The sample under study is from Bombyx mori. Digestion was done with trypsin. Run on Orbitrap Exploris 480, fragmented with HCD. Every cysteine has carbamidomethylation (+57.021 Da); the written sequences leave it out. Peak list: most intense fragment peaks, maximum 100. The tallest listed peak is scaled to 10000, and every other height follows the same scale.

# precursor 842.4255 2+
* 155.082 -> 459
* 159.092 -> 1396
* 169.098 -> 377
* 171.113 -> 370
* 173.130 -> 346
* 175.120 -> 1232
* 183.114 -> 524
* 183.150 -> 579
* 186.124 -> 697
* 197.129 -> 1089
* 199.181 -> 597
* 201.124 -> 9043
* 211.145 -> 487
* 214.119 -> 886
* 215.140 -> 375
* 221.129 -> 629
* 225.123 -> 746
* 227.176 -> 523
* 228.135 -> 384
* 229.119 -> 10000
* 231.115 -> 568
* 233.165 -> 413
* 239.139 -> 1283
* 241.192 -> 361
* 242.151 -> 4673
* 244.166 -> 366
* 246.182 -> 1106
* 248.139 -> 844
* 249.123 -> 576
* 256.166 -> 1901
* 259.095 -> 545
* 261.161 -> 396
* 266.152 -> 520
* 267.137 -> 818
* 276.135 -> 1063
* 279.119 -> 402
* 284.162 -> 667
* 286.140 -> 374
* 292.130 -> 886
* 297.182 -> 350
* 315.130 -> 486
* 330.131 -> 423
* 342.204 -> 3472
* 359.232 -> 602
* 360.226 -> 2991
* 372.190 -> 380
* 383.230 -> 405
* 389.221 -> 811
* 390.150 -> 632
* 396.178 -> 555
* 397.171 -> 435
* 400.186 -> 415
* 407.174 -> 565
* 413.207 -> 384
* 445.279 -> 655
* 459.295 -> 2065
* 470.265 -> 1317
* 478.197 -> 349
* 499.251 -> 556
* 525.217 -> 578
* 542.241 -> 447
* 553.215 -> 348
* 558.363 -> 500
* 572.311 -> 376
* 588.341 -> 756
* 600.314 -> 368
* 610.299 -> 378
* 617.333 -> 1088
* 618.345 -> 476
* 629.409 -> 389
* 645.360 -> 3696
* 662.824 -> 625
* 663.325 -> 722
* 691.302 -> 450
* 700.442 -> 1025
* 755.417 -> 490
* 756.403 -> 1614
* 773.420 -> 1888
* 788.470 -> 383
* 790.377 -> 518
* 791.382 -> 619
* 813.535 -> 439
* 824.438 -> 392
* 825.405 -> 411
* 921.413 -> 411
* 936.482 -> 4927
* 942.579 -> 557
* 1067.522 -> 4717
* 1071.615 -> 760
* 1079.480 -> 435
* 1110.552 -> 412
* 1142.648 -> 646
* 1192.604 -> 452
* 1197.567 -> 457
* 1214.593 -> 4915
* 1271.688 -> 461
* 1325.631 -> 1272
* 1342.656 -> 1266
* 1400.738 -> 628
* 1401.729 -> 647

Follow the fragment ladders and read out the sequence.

Since the precursor at m/z 842.4255 has charge 2+, its neutral mass is 1682.836 Da.

y ladder from the C-terminus, baseline water + proton = 19.018:
y2 246.182: +227.164 = a mass that would fit K + V
y3 360.226: +114.044 = N
y4 459.295: +99.069 = V
y5 588.341: +129.046 = E
y6 645.360: +57.019 = G
y7 773.420: +128.060 = Q
y8 936.482: +163.062 = Y
y9 1067.522: +131.040 = M
y10 1214.593: +147.071 = F
y11 1342.656: +128.063 = Q
The last y ion falls 341.19 short of MH+, which corresponds to a stretch of undetermined residues

b-ion ladder, read starting at the N-terminus, from a single proton (1.007):
b2 229.119: +228.112 = a mass that would fit D + L/I, or E + V, or M + P
b3 342.204: +113.085 = L/I
b4 470.265: +128.061 = Q
b5 617.333: +147.068 = F

From these steps alone: [228.112 Da]LQFMYQGEVN[227.164 Da]. Leu and Ile weigh the same, so both are written L.

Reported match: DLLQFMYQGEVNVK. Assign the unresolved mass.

The gap of 228.112 is DL, calculated 228.111.
The gap of 227.164 is VK, calculated 227.163.
The peptide's calculated mass is 1682.834 Da.

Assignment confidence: almost certain, 99%
Fragment matches: 246.182 = y2+, 360.226 = y3+, 459.295 = y4+, 588.341 = y5+, 645.360 = y6+, 773.420 = y7+, 936.482 = y8+, 1067.522 = y9+, 1214.593 = y10+, 1342.656 = y11+, 229.119 = b2+, 342.204 = b3+, 470.265 = b4+, 617.333 = b5+, 1197.567 = y10-NH3+, 1325.631 = y11-NH3+, 662.824 = y11-H2O++, 201.124 = a2+, 186.124 = int(VN-CO), 199.181 = int(LL-CO), 214.119 = int(VN), 227.176 = int(LL), 242.151 = int(LQ), 248.139 = int(QF-CO), 276.135 = int(QF), 279.119 = int(FM), 286.140 = int(GEV), 292.130 = int(YQ), 315.130 = int(QGE), 389.221 = int(LQF), 400.186 = int(GEVN), 407.174 = int(QFM), 478.197 = int(YQGE), 663.325 = y11-H2O++ isotope